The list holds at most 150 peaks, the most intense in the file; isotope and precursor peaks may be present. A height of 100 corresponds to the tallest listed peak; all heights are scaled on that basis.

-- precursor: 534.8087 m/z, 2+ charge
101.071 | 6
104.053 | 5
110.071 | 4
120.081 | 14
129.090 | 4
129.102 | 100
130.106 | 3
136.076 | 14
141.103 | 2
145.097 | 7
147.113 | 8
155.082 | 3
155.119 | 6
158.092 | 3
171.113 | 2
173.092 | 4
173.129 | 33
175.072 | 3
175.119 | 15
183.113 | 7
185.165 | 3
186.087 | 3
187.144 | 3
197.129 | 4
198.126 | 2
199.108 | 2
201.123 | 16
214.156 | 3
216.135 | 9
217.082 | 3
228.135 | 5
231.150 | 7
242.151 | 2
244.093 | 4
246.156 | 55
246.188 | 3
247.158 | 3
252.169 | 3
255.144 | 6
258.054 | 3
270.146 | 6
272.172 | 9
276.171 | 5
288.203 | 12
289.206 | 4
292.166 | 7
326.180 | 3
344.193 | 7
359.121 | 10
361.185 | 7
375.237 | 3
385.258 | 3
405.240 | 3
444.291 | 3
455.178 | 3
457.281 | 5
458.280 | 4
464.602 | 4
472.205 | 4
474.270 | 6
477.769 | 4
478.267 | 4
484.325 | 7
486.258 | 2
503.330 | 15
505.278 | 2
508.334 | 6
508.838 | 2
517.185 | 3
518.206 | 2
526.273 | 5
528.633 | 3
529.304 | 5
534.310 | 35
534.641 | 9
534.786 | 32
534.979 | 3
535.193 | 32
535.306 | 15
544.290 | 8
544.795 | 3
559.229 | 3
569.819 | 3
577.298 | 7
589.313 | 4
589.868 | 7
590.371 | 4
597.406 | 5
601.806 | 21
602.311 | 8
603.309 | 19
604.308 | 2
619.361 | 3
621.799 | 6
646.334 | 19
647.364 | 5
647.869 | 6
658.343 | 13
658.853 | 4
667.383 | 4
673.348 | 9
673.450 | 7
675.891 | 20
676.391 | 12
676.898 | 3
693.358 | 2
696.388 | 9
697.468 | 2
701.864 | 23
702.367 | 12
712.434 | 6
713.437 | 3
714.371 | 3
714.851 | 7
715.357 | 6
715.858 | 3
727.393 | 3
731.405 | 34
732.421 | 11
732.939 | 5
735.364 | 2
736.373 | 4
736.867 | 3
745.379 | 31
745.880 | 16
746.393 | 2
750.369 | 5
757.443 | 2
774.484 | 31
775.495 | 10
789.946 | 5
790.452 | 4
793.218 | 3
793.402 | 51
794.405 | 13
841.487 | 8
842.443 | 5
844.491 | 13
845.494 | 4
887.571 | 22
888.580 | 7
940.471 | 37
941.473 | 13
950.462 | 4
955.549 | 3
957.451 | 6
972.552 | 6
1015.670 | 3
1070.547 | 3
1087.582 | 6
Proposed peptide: LNEDIVIPR
Chance of being right: 90%
Alternatives: none found
Modifications: none
Chemical formula: C47H81N13O15
Monoisotopic mass: 1067.5975 Da
Intensity explained: 6%
Bond coverage: 7 of 8
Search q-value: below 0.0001
Species: Akkermansia muciniphila
Measured neutral mass: 1067.603 Da
Peak annotations:
* 175.12 = y1
* 272.17 = y2
* 841.49 = y7
* 484.33 = y4
* 712.43 = y6
* 255.14 = y2-NH3
* 597.41 = y5
* 228.14 = b2
* 472.21 = b4
* 385.26 = y3
* 713.44 = y6 isotope
* 158.09 = y1-NH3
* 455.18 = b4-NH3
Probably mixed in: SKQLTDIGDYKITGLSIRK, 4+, precursor 534.81. Ions: y1 147.11, b2 216.14, b3 344.19, b4 457.28, y4 503.33, b6 673.35, y7 774.48, y8 887.57, y9 1015.67

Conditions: Sample source (organism): Akkermansia muciniphila ATCC BAA-835. The digestion used trypsin. Spectra were recorded on Orbitrap Exploris 480 using HCD fragmentation.